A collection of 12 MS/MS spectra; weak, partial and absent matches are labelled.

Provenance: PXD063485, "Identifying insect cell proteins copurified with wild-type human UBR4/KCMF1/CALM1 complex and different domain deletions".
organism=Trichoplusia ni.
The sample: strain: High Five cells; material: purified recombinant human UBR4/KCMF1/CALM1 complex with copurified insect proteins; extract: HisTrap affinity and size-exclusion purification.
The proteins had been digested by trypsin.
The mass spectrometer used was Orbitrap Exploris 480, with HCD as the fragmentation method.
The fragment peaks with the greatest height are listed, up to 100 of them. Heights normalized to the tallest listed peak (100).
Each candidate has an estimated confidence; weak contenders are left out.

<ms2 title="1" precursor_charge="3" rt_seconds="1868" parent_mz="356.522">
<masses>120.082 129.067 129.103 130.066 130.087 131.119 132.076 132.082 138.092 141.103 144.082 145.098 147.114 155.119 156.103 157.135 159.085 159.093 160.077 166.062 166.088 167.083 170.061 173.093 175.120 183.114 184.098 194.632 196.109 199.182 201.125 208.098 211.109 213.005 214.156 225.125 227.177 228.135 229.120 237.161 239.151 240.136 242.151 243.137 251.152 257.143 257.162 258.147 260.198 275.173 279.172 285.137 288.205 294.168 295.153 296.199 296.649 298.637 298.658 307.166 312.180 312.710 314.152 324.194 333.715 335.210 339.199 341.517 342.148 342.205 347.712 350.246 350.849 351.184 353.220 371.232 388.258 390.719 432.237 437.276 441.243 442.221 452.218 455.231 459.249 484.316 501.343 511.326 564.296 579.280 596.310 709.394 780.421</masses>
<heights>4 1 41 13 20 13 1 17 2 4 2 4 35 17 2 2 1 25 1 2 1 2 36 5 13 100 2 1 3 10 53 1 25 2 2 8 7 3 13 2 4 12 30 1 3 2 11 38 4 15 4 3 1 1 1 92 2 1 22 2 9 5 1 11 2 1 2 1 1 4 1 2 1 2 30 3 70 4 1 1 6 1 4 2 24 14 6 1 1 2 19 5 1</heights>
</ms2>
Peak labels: y1+ +R = 175.120, y2+ +H = 312.180, y3+ +F = 459.249, y4+ +H = 596.310, y4++ = 298.658, y5+ +I = 709.394, y6++ +A = 390.719, y7++ +T = 441.243, y2-H2O+ = 294.168, y2-NH3+ = 295.153, y3-NH3+ = 442.221, y4-NH3+ = 579.280, y7-H2O++ = 432.237, precursor-NH3+++ = 350.849, immonium F = 120.082, immonium W = 159.093
Top candidate: WTAIHFHR (prob. 90%)

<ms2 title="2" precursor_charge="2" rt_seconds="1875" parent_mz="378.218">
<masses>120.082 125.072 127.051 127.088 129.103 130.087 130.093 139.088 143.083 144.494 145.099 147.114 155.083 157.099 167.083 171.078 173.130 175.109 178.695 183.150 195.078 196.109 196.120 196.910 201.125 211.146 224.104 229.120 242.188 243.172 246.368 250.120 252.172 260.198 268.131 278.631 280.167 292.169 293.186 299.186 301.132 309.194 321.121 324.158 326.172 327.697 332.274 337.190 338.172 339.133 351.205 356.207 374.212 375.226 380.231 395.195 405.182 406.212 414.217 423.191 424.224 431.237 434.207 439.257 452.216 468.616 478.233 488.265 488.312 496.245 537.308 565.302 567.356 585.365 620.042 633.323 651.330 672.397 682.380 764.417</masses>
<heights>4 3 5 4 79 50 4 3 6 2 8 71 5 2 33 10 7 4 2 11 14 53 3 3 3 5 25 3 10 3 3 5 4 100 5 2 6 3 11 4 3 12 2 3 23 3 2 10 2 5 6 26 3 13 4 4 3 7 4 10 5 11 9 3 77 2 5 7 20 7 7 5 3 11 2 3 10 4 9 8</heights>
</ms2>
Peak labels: none
Top candidate: not identified

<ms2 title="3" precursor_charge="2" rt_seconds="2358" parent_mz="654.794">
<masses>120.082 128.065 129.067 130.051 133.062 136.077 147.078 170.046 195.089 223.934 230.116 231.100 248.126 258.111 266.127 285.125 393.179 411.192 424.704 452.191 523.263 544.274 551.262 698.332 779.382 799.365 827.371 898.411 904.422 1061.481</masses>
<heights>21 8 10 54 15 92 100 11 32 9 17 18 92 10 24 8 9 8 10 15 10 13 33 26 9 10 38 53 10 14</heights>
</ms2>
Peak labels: none
Top candidate: no confident match

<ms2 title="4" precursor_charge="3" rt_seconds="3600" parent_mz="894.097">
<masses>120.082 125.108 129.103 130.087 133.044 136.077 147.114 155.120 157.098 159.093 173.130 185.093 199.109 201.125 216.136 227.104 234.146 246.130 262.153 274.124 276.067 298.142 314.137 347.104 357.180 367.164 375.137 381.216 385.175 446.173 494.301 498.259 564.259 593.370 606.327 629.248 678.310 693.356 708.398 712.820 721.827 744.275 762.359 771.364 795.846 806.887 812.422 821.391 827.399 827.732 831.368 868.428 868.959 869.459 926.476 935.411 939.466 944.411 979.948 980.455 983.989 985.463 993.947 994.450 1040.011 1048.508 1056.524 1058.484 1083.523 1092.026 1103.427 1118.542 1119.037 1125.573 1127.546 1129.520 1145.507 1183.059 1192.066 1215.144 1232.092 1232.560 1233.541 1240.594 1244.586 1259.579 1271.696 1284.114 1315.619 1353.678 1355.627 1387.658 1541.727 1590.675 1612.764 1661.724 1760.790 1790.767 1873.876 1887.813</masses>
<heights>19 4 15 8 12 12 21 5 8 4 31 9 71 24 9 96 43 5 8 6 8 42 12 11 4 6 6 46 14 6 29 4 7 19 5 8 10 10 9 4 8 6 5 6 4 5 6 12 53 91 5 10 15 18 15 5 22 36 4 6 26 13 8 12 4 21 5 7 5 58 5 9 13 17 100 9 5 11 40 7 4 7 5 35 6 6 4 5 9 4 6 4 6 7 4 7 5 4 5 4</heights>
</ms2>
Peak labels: none
Top candidate: unidentified

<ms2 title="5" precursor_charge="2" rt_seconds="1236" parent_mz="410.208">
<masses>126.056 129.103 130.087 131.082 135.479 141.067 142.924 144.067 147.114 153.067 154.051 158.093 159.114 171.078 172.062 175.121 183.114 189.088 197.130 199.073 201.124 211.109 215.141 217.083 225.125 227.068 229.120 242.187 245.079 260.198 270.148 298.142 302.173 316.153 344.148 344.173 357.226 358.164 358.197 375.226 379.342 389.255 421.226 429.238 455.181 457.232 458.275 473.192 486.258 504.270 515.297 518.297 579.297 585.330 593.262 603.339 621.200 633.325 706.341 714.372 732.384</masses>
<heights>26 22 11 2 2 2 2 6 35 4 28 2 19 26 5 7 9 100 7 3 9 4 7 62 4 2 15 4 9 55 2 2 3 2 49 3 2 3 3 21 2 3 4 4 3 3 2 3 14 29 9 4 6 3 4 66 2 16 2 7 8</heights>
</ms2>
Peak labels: y1+ +K = 147.114, y2+ +L = 260.198, y3+ +D = 375.226, y4+ +E = 504.270, y5+ +V = 603.339, y5++ = 302.173, y6+ +E = 732.384, b2+ +SE = 217.083, b3+ +V = 316.153, y1-H2O+ = 129.103, y1-NH3+ = 130.087, y2-H2O+ = 242.187, y3-NH3+ = 358.197, y4-H2O+ = 486.258, y5-H2O+ = 585.330, y6-H2O+ = 714.372, b2-H2O+ = 199.073, b3-H2O+ = 298.142, a2+ = 189.088, internal-EV-CO = 201.124, internal-EV-H2O = 211.109, internal-ED-H2O = 227.068, internal-EV = 229.120, internal-ED = 245.079, internal-VED = 344.148, internal-EVE = 358.164, internal-VEDL = 457.232, internal-EVED = 473.192
Top candidate: SEVEDLK (prob. 98%)

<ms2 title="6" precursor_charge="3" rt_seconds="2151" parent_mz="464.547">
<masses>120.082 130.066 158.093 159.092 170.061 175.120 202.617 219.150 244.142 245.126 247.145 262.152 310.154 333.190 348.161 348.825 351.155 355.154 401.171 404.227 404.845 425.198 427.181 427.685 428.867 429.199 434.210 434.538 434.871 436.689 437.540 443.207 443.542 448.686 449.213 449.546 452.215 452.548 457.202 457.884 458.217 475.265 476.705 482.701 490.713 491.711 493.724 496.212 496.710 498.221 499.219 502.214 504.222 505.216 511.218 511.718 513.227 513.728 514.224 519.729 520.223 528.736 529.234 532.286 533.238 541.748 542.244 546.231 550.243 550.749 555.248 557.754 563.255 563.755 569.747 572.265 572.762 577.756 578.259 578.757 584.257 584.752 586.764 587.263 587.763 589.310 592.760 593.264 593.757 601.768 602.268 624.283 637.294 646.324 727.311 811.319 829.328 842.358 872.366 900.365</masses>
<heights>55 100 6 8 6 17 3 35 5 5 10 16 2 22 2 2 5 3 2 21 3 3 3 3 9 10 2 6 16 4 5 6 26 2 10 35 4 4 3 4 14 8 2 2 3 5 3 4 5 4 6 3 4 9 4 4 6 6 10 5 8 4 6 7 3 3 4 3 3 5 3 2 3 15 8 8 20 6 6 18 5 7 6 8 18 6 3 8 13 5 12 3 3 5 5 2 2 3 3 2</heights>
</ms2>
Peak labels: none
Top candidate: unknown

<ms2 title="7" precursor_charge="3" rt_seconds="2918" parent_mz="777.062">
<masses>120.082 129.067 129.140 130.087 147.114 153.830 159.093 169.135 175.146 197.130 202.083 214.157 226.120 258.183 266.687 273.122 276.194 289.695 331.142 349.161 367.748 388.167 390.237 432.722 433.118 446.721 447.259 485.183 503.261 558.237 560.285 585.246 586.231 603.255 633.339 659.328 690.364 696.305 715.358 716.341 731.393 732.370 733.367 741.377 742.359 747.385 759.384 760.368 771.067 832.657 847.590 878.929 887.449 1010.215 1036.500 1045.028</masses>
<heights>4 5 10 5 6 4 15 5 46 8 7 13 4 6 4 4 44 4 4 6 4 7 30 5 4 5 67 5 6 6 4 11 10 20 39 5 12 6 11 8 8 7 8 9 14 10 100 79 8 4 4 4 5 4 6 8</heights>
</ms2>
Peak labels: none
Top candidate: unidentified

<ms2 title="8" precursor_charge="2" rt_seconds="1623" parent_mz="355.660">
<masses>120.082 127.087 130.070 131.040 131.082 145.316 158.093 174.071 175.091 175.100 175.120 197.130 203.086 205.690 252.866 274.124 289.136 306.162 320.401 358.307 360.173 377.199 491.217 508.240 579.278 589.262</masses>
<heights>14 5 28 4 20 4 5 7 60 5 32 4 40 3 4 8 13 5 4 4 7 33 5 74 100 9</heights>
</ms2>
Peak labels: none
Top candidate: unknown

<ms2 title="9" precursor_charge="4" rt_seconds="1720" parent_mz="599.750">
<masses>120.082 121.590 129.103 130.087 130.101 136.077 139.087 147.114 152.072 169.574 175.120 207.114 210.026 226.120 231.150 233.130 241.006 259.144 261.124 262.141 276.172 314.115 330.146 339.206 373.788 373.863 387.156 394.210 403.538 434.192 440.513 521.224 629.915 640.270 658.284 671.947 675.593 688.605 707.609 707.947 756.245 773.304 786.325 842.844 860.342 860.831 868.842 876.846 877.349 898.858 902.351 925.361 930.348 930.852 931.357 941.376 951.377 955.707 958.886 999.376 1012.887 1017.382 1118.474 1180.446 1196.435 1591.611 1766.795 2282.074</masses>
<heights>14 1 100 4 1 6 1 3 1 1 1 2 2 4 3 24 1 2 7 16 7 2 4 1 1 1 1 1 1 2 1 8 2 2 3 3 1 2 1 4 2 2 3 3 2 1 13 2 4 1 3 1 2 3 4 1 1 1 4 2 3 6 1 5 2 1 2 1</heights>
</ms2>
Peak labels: none
Top candidate: unassigned

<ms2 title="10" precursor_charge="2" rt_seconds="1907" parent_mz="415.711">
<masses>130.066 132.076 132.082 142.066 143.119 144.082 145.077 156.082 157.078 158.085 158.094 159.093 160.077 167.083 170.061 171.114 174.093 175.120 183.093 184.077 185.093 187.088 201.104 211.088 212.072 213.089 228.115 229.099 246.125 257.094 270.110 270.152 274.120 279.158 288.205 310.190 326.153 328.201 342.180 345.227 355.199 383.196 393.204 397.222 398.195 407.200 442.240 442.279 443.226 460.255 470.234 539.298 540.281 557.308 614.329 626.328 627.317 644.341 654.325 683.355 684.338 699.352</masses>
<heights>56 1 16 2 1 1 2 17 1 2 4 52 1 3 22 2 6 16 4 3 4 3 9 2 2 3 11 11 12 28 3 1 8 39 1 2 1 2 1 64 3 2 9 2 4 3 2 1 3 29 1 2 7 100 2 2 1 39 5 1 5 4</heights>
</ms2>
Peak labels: y1+ +R = 175.120, y2+ +L = 288.205, y3+ +G = 345.227, y4+ +D = 460.255, y5+ +P = 557.308, y5++ = 279.158, y6+ +S = 644.341, b2+ +WS = 274.120, y1-NH3+ = 158.094, y3-NH3+ = 328.201, y4-H2O+ = 442.240, y4-NH3+ = 443.226, y5-H2O+ = 539.298, y5-NH3+ = 540.281, y5-H2O++ = 270.152, y6-H2O+ = 626.328, y6-NH3+ = 627.317, a2+ = 246.125, precursor-NH3++ = 407.200, internal-GL-CO = 143.119, internal-SP-H2O = 167.083, internal-GL = 171.114, internal-SP = 185.093, internal-PD = 213.089, internal-PDG = 270.110, internal-PDGL = 383.196, immonium W = 159.093
Top candidate: WSPDGLR (prob. 98%)

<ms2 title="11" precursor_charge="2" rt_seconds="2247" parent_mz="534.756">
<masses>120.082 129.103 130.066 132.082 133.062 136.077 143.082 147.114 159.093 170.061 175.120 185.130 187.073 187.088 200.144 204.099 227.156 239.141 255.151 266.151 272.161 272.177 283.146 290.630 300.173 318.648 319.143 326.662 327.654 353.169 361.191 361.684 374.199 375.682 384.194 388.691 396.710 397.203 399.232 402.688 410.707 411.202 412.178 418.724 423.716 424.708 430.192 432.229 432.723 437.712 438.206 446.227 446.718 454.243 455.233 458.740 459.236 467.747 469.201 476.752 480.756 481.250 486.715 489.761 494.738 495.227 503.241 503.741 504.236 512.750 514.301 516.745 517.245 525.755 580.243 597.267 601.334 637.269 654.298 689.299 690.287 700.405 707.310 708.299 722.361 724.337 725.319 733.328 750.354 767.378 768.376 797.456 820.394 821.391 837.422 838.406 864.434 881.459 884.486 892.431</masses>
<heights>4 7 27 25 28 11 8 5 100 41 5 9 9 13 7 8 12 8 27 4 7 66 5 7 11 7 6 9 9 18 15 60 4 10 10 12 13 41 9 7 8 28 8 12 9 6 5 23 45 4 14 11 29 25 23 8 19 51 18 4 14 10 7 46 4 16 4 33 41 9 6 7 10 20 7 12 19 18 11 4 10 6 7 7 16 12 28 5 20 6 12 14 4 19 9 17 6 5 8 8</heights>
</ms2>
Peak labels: none
Top candidate: not identified

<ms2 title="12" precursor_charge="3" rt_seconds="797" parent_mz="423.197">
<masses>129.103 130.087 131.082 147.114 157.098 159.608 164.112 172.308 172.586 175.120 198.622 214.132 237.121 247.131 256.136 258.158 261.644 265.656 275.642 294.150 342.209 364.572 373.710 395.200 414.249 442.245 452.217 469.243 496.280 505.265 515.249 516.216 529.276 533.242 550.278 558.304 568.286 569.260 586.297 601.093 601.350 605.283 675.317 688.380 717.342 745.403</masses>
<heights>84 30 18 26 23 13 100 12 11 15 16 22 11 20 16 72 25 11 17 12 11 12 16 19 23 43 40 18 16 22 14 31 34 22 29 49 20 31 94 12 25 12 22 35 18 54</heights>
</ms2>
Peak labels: none
Top candidate: unknown